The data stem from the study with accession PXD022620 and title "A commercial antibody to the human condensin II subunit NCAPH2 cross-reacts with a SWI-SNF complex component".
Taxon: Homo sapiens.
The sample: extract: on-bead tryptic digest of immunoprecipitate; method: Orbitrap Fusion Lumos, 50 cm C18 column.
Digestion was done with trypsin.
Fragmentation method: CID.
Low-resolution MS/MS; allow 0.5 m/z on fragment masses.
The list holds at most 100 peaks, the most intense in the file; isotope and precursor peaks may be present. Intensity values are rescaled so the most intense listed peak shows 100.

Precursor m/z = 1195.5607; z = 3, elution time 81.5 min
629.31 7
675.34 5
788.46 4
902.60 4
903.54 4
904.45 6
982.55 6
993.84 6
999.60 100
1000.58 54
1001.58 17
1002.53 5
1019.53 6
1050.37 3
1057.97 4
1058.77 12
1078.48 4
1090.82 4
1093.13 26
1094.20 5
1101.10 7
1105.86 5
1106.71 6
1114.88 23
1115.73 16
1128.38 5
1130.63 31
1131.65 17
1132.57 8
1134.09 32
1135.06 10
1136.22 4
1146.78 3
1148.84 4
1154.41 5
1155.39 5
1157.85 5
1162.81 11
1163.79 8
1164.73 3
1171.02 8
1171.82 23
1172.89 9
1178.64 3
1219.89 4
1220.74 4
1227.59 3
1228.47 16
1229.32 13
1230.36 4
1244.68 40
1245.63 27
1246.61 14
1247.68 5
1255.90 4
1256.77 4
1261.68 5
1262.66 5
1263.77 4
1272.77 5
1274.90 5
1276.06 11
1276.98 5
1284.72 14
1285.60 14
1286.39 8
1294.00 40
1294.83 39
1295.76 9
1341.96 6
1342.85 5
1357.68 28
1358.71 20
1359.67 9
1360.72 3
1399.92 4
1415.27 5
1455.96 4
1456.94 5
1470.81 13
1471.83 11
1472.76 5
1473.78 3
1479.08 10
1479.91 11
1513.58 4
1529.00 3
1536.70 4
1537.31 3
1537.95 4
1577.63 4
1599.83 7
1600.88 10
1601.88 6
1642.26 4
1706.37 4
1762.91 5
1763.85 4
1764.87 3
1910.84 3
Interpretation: ADAQQNKFNKDQQ[+0.9840]SAFYEILNMPNLNEEQR
Reliability: 0.25
Other contenders: ADAQQNKFN[+0.9840]KDQQSAFYEILNMPNLNEEQR (prob. 0.20); ADAQQNKFNKDQ[+0.9840]QSAFYEILNMPNLNEEQR (prob. 0.15); ADAQQN[+0.9840]KFNKDQQSAFYEILNMPNLNEEQR (prob. 0.15)
Observed mass: 3583.660 Da
Fragment ions for the leading candidate:
ion	m/z
y5	675.34
y6	788.46
y7	902.60
b8	903.54
y8	999.60
y8 isotope	1000.58
b19^2+	1114.88
y9	1130.63
y9 isotope	1131.65
y20^2+	1220.74
y10-NH3	1227.59
b21^2+	1228.47
y10	1244.68
y10 isotope	1245.63
y21^2+ or b22-H2O^2+	1284.72
b22^2+	1294.00
y11	1357.68
y11 isotope	1358.71
y23^2+	1415.27
b25^2+	1455.96
y12	1470.81
y12 isotope	1471.83
y24^2+	1479.08
y13	1599.83
y14	1762.91
y14 isotope	1763.85